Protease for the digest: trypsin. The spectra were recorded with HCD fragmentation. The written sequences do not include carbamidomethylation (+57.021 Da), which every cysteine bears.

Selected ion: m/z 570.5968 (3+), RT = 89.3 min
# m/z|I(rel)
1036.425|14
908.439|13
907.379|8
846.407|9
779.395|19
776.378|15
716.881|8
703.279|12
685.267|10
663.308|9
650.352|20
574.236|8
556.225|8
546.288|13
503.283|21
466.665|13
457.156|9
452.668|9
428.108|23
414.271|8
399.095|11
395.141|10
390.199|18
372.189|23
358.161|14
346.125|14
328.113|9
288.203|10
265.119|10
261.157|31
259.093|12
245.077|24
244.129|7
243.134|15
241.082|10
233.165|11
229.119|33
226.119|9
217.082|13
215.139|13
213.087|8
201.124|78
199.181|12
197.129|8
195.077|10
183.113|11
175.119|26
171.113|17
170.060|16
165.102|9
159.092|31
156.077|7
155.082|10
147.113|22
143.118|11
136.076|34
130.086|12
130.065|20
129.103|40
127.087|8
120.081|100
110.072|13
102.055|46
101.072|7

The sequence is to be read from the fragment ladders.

Precursor record: m/z 570.5968 | charge 3+ | neutral mass 1708.769 Da.

y fragments, read from the C-terminus, starting with one water and one proton (19.018):
y1 147.113: +128.095 = K
y2 261.157: +114.044 = N
y3 390.199: +129.042 = E
y4 503.283: +113.084 = L/I
y5 650.352: +147.069 = F
y6 779.395: +129.043 = E
y7 908.439: +129.044 = E
Between the last y ion and the whole peptide (MH+): 801.34 = residues not identified by this step

b ladder, starting at 1.007 for a proton, read from the N-terminus:
b2 229.119: +228.112 = a gap, perhaps D + L/I, or E + V, or M + P
b3 358.161: +129.042 = E
b5 574.236: +216.075 = a gap, perhaps D + T, or E + S
b6 703.279: +129.043 = E

Across the two ladders, b 703.279 to the complement of y 908.439: 99.07 = V

What the steps support is [228.112 Da]E[216.075 Da]EVEEFLENK; they leave the rest open. L stands for leucine or isoleucine, which have the same mass.

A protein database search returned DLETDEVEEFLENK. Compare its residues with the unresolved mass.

DL accounts for the 228.112 gap (calc. 228.111).
TD accounts for the 216.075 gap (calc. 216.075).
Calculated mass 1708.768 Da; observed 1708.769 Da.

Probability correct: 0.99
Fragment matches: 102.06 -> immonium E, 120.08 -> immonium F, 129.10 -> y1-H2O, 130.09 -> y1-NH3, 147.11 -> y1, 201.12 -> a2, 215.14 -> internal LE-CO, 217.08 -> internal TD, 229.12 -> b2, 241.08 -> internal EE-H2O, 243.13 -> internal LE, 244.13 -> y2-NH3, 245.08 -> internal DE, 259.09 -> internal EE, 261.16 -> y2, 328.11 -> internal ETD-H2O, 346.13 -> internal ETD, 358.16 -> b3, 372.19 -> y3-H2O, 390.20 -> y3, 503.28 -> y4, 556.23 -> b5-H2O, 574.24 -> b5, 650.35 -> y5, 685.27 -> b6-H2O, 703.28 -> b6, 779.40 -> y6, 908.44 -> y7